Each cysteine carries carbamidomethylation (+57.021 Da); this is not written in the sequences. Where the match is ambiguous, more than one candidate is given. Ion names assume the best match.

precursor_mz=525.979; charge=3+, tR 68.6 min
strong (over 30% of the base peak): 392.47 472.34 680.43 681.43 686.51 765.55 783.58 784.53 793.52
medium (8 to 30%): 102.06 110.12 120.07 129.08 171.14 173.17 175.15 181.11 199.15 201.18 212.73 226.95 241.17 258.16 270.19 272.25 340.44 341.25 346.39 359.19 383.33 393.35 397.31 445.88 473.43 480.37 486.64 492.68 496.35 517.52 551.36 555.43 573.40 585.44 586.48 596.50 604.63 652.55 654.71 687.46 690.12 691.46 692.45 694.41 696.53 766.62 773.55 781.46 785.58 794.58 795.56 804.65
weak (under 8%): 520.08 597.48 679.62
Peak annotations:
* 175.15 = y1 +R
* 272.25 = y2 +P
* 359.19 = y3 +S
* 472.34 = y4 +L
* 585.44 = y5 +L
* 686.51 = y6 +T
* 783.58 = y7 +P
* 392.47 = y7^2
* 258.16 = b2 +TR
* 551.36 = b5 +PPV
* 680.43 = b6 +E
* 793.52 = b7 +L
* 397.31 = b7^2
* 445.88 = b8^2 +P
* 496.35 = b9^2 +T
* 241.17 = b2-17
* 520.08 = precursor-18^3
* 681.43 = b6 iso1
* 784.53 = y7 iso1
* 794.58 = b7 iso1
Peptide: TRPPVELPTLLSPR, 99%
Modifications: none | Chemical formula: C71H122N20O20 | Bonds covered: 10 of 13 | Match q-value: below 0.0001 | Protein match: Transmembrane protein (TGME49_258860, A0A125YTH2) | Species: Toxoplasma gondii | Observed mass: 1574.915 Da

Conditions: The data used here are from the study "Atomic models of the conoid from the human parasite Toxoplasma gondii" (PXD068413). The biological source of the sample is Toxoplasma gondii. Digest: trypsin. Instrument | Orbitrap Eclipse. Fragments were measured at unit resolution, so match them within 0.5 m/z.